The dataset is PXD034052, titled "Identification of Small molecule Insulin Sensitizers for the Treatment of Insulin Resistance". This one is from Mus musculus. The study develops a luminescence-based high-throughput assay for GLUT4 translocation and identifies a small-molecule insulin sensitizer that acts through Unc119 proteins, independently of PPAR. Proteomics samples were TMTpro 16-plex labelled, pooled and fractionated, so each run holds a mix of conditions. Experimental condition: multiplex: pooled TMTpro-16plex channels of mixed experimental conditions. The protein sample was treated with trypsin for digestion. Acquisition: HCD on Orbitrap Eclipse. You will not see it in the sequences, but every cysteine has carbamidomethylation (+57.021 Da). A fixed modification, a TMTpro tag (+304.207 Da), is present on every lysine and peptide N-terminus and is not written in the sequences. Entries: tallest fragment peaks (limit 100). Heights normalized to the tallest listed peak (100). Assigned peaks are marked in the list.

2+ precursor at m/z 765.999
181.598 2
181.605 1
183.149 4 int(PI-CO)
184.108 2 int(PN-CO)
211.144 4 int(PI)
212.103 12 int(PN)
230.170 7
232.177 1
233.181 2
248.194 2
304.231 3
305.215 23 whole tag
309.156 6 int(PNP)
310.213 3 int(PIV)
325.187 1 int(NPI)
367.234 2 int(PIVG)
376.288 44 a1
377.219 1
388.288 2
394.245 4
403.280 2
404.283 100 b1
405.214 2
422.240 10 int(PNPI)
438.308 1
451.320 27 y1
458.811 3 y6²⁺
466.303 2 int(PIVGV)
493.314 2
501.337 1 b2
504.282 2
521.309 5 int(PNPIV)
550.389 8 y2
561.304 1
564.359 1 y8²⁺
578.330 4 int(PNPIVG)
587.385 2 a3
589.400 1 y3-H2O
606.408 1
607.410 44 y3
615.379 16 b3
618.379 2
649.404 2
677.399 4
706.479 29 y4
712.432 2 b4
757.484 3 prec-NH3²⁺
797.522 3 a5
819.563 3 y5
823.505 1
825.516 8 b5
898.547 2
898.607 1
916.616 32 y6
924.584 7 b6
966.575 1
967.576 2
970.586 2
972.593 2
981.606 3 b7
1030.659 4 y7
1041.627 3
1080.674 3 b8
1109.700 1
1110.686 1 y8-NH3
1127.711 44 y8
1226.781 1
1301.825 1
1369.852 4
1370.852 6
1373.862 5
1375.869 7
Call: VPNPIVGVK [99%]
Mods: only the fixed ones
Elemental formula: C59[13C]14H125N13[15N]4O17
Backbone bonds with an ion: 8 of 8
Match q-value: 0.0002
Protein match: Poly(A) polymerase alpha (Papola, Q61183)
Residues: 636-644
Residues whose order the peaks leave open: none